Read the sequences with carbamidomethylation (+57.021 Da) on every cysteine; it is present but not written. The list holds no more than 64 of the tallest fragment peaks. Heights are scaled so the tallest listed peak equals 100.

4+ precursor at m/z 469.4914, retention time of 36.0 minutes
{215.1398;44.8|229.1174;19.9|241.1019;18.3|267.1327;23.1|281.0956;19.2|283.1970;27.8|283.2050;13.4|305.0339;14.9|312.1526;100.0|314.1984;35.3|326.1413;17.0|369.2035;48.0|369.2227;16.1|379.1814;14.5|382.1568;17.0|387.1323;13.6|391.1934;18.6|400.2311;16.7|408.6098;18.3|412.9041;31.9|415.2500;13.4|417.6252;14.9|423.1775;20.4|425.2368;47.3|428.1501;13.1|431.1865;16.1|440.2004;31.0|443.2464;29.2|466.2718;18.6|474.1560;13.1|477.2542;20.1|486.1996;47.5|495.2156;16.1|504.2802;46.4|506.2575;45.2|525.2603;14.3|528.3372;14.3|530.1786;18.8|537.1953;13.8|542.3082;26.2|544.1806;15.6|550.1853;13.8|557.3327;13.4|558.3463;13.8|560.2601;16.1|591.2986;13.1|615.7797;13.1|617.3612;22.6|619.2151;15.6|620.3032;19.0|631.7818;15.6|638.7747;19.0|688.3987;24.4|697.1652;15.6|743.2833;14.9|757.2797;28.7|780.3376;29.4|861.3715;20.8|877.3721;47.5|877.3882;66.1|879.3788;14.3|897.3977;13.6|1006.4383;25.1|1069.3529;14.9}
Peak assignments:
y(3): 369.2035
y(4): 506.2575
y(5): 620.3032
y(6): 780.3376
y(7): 877.3882
y(8): 1006.4383
y(9)(2+): 560.2601
b(2): 229.1174
b(4): 443.2464
y(6)-NH3(2+): 382.1568
b(3)-H2O: 312.1526
b(4)-H2O: 425.2368
int. EPC: 387.1323
Best candidate: IDTLLVTLEPCNHHGR
Confidence: secure
PTMs: only the fixed ones | Molecular formula: C80H131N25O25S | Theoretical neutral mass: 1873.9469 Da | Intensity explained: 31% | Bonds covered: 9 of 15 | From protein: Riboflavin biosynthesis protein RibD (CCNA_00929, A0A0H3C5Y7) | Residues: 78-93

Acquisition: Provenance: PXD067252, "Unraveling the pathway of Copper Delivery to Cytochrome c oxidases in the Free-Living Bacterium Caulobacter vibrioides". Origin (species): Caulobacter vibrioides NA1000. Recorded for this sample: strain: NA1000; material: whole cells. Enzymatic digestion was performed using trypsin. Which instrument? timsTOF Pro.